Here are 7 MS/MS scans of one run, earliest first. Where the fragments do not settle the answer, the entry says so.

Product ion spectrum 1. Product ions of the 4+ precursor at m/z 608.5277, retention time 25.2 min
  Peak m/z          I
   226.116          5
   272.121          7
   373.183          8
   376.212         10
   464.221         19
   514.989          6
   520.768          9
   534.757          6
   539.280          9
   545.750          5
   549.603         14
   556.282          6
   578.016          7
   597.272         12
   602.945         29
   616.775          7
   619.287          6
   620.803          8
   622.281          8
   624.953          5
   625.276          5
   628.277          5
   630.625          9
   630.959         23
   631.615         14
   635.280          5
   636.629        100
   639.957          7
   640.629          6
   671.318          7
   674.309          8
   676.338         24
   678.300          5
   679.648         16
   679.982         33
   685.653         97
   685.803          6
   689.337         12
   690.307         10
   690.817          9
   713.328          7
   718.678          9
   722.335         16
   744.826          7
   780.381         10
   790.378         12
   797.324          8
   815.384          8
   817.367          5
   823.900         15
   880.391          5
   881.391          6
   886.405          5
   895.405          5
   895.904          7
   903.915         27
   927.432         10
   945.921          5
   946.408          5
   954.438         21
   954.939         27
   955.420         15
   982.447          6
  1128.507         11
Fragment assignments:
376.212 → y3
539.280 → y4
676.338 → y5
226.116 → y5^3
790.378 → y6
927.432 → y7
464.221 → y7^2
520.768 → y8^2
556.282 → y9^2
620.803 → y10^2
689.337 → y11^2
631.615 → b16^3
Putative peptide: (+57.02)-GDVFTC(+57.02)SVMHEALHNHYTQK (prob. 30%); GDVFTC(+57.02)SVM(+57.02)HEALHNHYTQK (prob. 20%); GDVFTC(+57.02)SVMH(+57.02)EALHNHYTQK (prob. 15%); none of these (prob. 35%)
Measured neutral mass: 2430.082 Da

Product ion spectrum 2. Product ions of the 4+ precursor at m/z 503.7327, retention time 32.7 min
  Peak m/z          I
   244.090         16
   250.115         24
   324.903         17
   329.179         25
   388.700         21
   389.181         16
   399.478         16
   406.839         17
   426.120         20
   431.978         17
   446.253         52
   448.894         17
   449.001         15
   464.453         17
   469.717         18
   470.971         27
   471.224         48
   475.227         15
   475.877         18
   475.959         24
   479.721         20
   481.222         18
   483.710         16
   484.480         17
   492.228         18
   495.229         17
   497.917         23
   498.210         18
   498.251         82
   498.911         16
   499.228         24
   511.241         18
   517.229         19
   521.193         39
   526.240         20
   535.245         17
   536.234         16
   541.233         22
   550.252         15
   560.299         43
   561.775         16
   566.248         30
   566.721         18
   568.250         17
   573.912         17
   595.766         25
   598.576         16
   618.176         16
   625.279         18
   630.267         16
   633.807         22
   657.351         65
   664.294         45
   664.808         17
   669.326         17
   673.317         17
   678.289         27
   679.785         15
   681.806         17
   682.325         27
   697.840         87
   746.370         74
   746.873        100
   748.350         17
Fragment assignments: no assignments
Putative peptide: unknown
Measured neutral mass: 2010.902 Da

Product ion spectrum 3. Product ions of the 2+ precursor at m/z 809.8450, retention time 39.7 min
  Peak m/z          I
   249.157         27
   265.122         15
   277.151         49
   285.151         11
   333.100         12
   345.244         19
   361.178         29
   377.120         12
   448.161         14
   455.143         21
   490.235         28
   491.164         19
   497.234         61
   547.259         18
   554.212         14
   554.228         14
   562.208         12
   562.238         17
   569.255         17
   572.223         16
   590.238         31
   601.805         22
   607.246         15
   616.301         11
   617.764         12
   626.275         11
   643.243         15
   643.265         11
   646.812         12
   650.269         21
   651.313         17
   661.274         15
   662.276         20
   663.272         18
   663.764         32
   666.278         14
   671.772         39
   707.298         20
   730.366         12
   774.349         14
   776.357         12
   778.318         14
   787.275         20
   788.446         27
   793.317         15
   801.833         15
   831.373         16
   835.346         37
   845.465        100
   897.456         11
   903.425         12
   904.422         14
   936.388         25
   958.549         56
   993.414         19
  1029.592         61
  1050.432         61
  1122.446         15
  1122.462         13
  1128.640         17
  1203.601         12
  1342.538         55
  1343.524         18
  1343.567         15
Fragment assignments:
361.178 → y2
547.259 → y3
707.298 → y4
835.346 → y5
936.388 → y6
1050.432 → y7
590.238 → y8^2
1342.538 → y9
671.772 → y9^2
277.151 → b2
569.255 → b4
663.272 → y9-17^2
666.278 → b5-17
249.157 → a2
Putative peptide: YLYENTQC(+57.02)WE(+57.02)R (prob. 70%); none of these (prob. 30%)
Measured neutral mass: 1617.675 Da

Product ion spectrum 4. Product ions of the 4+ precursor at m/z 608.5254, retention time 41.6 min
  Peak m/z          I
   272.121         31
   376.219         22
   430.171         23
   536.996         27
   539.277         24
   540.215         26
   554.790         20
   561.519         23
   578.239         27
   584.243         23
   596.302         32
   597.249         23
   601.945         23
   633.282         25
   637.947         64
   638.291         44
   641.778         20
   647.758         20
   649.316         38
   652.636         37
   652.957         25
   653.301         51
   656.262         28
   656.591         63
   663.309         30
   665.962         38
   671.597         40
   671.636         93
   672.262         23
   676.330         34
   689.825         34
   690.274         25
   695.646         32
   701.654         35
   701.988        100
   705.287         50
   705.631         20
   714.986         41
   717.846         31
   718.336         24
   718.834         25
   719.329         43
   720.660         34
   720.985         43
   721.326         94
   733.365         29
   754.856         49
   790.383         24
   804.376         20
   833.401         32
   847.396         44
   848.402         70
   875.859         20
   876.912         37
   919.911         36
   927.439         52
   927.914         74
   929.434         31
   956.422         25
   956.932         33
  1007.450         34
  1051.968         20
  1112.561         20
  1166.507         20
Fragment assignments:
376.219 → y3
539.277 → y4
676.330 → y5
790.383 → y6
927.439 → y7
649.316 → y10^2
717.846 → y11^2
956.422 → y15^2
637.947 → y15^3
671.636 → y16^3
720.660 → y17^3
272.121 → b3
Putative peptide: GDVFTC(+57.02)SVMHE(+57.02)ALHNHYTQK (prob. 30%); GDVFTC(+57.02)SVMH(+57.02)EALHNHYTQK (prob. 20%); (+57.02)-GDVFTC(+57.02)SVMHEALHNHYTQK (prob. 5%); none of these (prob. 45%)
Measured neutral mass: 2430.072 Da

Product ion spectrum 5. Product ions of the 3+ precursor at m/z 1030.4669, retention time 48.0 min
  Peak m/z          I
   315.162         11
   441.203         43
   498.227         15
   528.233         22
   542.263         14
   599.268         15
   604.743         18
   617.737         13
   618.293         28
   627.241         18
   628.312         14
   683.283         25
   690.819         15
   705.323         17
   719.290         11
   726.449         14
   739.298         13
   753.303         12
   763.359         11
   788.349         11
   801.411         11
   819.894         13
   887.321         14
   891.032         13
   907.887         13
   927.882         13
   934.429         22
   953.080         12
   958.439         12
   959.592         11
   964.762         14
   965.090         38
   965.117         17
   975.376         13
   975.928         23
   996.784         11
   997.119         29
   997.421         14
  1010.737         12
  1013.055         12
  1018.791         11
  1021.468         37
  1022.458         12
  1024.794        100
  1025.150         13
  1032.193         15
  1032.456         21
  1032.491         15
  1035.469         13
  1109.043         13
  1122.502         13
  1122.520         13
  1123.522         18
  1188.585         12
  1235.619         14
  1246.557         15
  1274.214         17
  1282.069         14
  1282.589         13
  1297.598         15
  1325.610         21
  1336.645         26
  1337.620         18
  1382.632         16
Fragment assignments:
542.263 → y4
705.323 → y5
934.429 → y7
1021.468 → y8
1122.520 → y9
1235.619 → y10
618.293 → y10^2
1336.645 → y11
996.784 → y26^3
441.203 → b4
528.233 → b5
599.268 → b6
975.376 → b9
1024.794 → p-17^3
315.162 → internal NLS
498.227 → internal PQNSA
997.119 → y26^3 iso1
Putative peptide: TPQNSADC(+57.02)TYNLSSTLTLTSTQYNSH(+57.02)K (prob. 35%); none of these (prob. 65%)
Measured neutral mass: 3088.379 Da

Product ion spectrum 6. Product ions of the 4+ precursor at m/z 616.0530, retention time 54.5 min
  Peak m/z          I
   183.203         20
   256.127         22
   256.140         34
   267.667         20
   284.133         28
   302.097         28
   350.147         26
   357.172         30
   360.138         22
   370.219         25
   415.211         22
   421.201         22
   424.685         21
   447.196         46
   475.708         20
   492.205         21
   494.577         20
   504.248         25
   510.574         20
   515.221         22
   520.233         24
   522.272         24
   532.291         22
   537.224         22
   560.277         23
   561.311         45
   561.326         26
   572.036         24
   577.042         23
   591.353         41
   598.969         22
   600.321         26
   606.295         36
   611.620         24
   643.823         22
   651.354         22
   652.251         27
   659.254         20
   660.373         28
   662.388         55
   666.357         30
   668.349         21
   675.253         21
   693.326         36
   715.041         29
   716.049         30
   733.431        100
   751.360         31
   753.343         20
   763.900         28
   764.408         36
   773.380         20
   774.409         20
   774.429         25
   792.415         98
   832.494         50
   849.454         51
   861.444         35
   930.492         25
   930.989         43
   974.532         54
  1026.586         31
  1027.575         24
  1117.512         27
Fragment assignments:
267.667 → y4^2
591.353 → y5
662.388 → y6
733.431 → y7
832.494 → y8
1026.586 → y9
792.415 → y13^2
930.492 → y15^2
715.041 → y17^3
930.989 → y15^2 iso1
Putative peptide: ASC(+57.02)PWYLPWHHH(+57.02)VAAGFVLR (prob. 25%); ASC(+57.02)PWYLPWHH(+57.02)HVAAGFVLR (prob. 5%); ASC(+57.02)PWYLPWH(+57.02)HHVAAGFVLR (prob. 5%); none of these (prob. 65%)
Measured neutral mass: 2460.183 Da

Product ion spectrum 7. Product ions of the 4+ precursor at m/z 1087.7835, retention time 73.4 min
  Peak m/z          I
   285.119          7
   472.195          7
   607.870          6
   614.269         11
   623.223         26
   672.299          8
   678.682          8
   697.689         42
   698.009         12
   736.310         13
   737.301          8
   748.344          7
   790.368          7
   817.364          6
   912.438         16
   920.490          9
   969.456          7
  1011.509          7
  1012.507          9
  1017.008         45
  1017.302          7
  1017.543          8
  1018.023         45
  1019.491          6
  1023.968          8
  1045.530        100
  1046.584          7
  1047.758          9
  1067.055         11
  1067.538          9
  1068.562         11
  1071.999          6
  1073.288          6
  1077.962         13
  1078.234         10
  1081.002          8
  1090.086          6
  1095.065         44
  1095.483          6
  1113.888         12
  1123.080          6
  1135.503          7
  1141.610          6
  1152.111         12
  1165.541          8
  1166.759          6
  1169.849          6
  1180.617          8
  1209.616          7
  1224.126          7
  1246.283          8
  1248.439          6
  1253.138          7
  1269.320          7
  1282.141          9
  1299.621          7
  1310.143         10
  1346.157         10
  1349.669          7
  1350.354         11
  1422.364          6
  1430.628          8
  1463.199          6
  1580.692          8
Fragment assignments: no assignments
Putative peptide: not identified
Measured neutral mass: 4347.105 Da

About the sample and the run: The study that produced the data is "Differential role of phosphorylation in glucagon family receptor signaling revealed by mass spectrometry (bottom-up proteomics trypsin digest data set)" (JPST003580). Taxonomy: Homo sapiens. Sample details: strain: FreeStyle 293-F; material: cells; treatment: vehicle (DMSO); time: 10 min. The protease here was trypsin.